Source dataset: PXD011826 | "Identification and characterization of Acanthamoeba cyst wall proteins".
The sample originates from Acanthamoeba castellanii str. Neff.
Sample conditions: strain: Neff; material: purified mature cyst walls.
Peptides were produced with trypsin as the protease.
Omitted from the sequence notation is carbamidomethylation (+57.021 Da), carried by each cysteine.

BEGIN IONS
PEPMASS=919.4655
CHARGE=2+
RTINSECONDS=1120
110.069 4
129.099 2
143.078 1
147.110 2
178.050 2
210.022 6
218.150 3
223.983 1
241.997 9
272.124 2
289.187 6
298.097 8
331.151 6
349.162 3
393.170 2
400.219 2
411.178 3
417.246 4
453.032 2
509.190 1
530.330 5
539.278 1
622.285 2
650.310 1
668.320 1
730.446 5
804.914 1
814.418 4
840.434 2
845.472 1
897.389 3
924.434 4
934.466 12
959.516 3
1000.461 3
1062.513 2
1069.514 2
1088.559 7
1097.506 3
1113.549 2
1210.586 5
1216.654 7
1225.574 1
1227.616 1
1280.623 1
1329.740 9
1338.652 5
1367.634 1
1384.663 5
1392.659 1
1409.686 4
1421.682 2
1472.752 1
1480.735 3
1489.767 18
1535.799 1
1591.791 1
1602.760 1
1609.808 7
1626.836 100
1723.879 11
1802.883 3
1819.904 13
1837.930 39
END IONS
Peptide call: unidentified
Precursor neutral mass: 1836.916 Da